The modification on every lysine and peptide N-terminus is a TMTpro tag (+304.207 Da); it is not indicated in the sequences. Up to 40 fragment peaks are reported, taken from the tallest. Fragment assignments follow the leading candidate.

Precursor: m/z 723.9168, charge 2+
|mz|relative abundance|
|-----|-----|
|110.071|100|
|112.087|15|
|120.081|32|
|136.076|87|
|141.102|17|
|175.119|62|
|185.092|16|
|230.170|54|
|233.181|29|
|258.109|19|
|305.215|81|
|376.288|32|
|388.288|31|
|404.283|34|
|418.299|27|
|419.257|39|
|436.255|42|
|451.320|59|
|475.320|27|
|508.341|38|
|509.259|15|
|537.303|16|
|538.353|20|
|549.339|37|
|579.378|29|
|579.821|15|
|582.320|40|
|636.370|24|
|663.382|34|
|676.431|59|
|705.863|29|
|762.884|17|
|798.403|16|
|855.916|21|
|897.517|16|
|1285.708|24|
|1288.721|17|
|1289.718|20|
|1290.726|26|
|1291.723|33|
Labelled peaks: 451.32 y1; 404.28 b1; 475.32 b2; 663.38 b4; 376.29 a1; 120.08 imm. F; 305.22 tag ion
Peptide call: VAMGAFDK (confidence 99%)
PTMs: only the fixed ones
Theoretical neutral mass: 1445.8198 Da
Bond coverage: 4 of 7
Precursor neutral mass: 1445.819 Da
Order not fixed by the main ion series: M3-G4, A5-D7

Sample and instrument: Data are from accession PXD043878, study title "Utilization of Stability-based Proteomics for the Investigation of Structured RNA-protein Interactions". The sample material stems from Homo sapiens. Experimental condition: strain: LNCaP; material: nuclear lysate. The proteins were cleaved with trypsin. Fragmentation was carried out by HCD, with Orbitrap Exploris 480 as the instrument.